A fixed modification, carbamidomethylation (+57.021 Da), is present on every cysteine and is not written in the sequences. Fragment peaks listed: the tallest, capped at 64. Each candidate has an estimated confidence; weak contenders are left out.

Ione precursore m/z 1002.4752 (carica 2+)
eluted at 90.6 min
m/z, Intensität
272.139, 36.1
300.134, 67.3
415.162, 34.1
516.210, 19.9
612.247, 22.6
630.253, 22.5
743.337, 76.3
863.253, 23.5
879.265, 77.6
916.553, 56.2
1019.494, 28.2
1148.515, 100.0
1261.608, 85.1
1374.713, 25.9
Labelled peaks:
1019.494 → y8
1148.515 → y9
1261.608 → y10
1374.713 → y11
300.134 → b2
415.162 → b3
516.210 → b4
630.253 → b5
743.337 → b6
612.247 → b5-H2O
272.139 → a2
First choice: (+26.02)-SWDTNLIECNLDQELK
Certainty: toss-up, 40%
Other contenders: nothing close
Measured neutral mass: 2002.936 Da

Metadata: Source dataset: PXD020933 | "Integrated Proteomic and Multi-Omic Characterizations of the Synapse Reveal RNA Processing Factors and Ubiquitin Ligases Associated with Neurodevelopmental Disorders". The study's record names Homo sapiens and Mus musculus. PSD fractionation (sucrose/Triton/deoxycholate) or antibody immunoprecipitation from cortex lysate; SDS-PAGE, gel slices trypsin-digested, peptides extracted, stage-tip desalting; nanoLC (EASY-nLC1200) on Q Exactive Plus Orbitrap. Sample conditions: strain: hiPSC-derived induced neurons; material: induced neurons; time: 3 weeks; extract: postsynaptic density fraction. Enzyme: trypsin. Ion dissociation was performed by HCD.